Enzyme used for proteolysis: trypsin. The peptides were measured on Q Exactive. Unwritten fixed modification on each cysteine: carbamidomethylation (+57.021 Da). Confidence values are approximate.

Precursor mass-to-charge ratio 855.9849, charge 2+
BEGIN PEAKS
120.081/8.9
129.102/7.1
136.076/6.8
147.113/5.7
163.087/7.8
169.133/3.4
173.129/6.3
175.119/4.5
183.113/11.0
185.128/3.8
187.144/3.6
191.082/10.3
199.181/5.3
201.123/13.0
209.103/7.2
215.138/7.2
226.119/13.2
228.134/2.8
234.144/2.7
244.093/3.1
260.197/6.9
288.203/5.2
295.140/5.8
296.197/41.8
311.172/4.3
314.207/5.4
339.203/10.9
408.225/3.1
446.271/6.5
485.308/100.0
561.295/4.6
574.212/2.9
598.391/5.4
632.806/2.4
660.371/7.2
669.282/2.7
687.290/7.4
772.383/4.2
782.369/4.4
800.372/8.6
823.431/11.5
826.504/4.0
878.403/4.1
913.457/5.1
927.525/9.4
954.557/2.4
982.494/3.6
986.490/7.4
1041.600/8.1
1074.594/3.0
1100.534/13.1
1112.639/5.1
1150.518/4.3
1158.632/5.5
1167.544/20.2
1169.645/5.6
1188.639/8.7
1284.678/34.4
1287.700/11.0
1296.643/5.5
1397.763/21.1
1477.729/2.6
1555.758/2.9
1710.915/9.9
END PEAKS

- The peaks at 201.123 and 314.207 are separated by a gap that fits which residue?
  Taking the difference yields 113.084, in agreement with leucine or isoleucine (L/I), residue mass 113.084.

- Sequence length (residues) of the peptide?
  Length: 16 residues.

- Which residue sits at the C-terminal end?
  It is lysine (K).

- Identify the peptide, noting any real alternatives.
  VTILN[Deamidated]GASQDLIPQLK, 99%

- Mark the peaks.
  - y1-H2O, 129.102
- y1, 147.113
- a2, 173.129
- b2-H2O, 183.113
- int. TI-CO, 187.144
- b2, 201.123
- int. TI, 215.138
- int. PQ, 226.119
- int. QD, 244.093
- y2, 260.197
- b3-H2O, 296.197
- b3, 314.207
- int. IPQ, 339.203
- y4, 485.308
- y5, 598.391
- y7, 826.504
- y8, 954.557
- y9, 1041.600
- y10, 1112.639
- y11, 1169.645
- y12, 1284.678
- y13, 1397.763

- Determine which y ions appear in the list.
  y1, y2, y4, y5, y7, y8, y9, y10, y11, y12 and y13.

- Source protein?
  Catechol O-methyltransferase (Comt, P22734), residues 155 to 170.

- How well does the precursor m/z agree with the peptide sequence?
  The computed m/z is 855.9855; the error is therefore -0.6 ppm.

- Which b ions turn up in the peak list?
  b2 and b3.